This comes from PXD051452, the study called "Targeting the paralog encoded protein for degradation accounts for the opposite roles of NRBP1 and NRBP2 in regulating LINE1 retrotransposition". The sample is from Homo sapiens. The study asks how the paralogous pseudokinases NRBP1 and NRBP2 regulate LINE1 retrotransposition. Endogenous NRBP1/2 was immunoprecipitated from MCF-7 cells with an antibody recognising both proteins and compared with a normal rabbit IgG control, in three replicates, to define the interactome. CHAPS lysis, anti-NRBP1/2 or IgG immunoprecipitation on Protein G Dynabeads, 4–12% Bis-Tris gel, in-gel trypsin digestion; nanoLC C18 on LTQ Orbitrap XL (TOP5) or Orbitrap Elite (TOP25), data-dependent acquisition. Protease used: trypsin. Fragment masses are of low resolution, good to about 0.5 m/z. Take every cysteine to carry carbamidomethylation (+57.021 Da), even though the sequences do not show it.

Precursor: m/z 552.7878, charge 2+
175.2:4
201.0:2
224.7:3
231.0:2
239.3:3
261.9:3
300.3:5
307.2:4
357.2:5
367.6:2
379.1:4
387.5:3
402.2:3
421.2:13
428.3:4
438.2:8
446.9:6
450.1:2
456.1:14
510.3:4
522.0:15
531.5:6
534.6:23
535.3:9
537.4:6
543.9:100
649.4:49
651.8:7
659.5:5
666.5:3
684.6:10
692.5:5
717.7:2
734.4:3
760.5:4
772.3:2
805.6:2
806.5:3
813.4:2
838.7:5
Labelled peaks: [(175.2, "y1"), (421.2, "y3"), (649.4, "y5"), (805.6, "y7"), (300.3, "b3"), (357.2, "b4"), (456.1, "b5"), (684.6, "b7"), (438.2, "b5-H2O"), (537.4, "b6-H2O"), (666.5, "b7-H2O"), (813.4, "b8-H2O"), (428.3, "a5"), (543.9, "parent-H2O^2+")]
Putative peptide: (+26)-DGTGVVEFVR
Match confidence: medium
Next best: none close
Neutral mass: 1103.561 Da